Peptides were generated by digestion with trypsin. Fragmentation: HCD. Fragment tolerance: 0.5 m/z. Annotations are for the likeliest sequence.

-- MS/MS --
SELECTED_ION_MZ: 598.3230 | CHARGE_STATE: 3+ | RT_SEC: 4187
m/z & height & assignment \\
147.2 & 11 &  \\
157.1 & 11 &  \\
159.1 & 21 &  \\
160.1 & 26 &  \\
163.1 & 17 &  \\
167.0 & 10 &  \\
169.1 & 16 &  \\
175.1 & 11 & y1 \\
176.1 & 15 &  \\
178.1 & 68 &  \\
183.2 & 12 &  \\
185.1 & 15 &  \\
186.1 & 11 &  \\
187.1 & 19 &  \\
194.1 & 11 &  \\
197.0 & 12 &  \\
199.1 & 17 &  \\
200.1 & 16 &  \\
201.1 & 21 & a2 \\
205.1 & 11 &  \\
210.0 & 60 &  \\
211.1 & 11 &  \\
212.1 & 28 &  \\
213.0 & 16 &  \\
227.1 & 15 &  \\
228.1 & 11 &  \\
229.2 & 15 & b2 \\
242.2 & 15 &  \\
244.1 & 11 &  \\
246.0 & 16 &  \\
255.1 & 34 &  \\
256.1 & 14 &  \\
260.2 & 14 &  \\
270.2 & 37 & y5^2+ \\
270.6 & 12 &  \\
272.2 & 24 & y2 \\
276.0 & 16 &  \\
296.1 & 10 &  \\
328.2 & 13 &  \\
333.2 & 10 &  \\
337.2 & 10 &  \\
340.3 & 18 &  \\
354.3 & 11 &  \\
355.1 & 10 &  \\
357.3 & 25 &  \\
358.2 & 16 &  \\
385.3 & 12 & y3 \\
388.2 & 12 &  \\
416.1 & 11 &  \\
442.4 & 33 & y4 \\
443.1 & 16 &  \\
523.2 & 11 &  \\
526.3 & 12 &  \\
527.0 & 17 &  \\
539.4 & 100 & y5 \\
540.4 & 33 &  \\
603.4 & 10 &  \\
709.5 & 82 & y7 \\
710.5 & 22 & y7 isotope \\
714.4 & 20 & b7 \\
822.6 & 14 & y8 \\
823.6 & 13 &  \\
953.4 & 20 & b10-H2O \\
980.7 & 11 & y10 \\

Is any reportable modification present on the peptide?
Negative.

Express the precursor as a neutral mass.
It comes to 1791.947 Da, via (m/z − 1.00728) × 3.

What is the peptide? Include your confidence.
IDDGQGQVSAILGPGLPR, probability 99%

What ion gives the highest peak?
The peak at m/z 539.4 belongs to y5, i.e. the last 5 residues (PGLPR), charge 1+.

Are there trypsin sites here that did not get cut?
The peptide contains none.

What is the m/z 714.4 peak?
The signal at m/z 714.4 is annotated b7: the first 7 residues (IDDGQGQ), charge 1+.

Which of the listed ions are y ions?
y1, y2, y3, y4, y5, y7, y8 and y10.